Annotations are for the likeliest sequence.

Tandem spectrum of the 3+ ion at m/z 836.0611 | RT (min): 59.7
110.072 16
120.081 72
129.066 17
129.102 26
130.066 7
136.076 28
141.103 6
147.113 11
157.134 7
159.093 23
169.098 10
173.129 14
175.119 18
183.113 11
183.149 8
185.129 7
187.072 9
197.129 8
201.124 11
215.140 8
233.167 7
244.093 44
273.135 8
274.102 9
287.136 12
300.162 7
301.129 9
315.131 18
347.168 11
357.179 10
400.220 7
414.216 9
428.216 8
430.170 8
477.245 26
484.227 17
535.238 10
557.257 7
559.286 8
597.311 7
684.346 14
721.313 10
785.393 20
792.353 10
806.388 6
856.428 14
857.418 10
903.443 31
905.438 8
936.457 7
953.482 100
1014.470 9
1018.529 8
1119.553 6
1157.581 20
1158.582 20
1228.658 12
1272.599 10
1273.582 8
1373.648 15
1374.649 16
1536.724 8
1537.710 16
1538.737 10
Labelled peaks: 175.12 [y1]; 347.17 [y3]; 484.23 [y4]; 597.31 [y5]; 684.35 [y6]; 785.39 [y7]; 856.43 [y8]; 953.48 [y9]; 477.25 [y9++]; 1157.58 [y11]; 1272.60 [y12]; 1373.65 [y13]; 1536.72 [y14]; 129.07 [b2]; 244.09 [b3]; 315.13 [b4]; 428.22 [b5]; 557.26 [b6]; 936.46 [y9-NH3]; 287.14 [a4]; 400.22 [a5]; 141.10 [internal PA-CO]; 157.13 [internal AL-CO]; 169.10 [internal PA]; 173.13 [internal SI-CO]; 183.11 [internal SI-H2O]; 185.13 [internal AL]; 187.07 [internal AD]; 201.12 [internal SI]; 273.14 [internal NW-CO]; 274.10 [internal TN[Deamidated]G]; 301.13 [internal NW]; 357.18 [internal LEN]; 414.22 [internal NWL]; 110.07 [immonium H]; 120.08 [immonium F]; 136.08 [immonium Y]; 159.09 [immonium W]; 1158.58 [y11 13C]; 1374.65 [y13 13C]
Sequences that fit:
  GADALENWLYTN[Deamidated]GFPATSIHGDR, probability 99%
Molecular formula: C111H160N30O37
Calculated mass: 2505.1561 Da
Error: +2.2 ppm
Backbone bonds with an ion: 17 of 22
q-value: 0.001
Measured neutral mass: 2505.161 Da
Residues whose order the peaks leave open: G1-A2, N7-L9, G13-F14, G21-D22

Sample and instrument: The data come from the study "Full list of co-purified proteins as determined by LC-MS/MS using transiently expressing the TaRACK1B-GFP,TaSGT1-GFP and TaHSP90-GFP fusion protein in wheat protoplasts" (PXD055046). Species of origin: Triticum aestivum. The sample: material: protoplasts; genotype: transient expression of TaSGT1-GFP; treatment: bait TaSGT1-GFP; time: 16 h after transfection; extract: immunoprecipitation eluate. Proteins were subjected to digestion with trypsin. These are HCD spectra.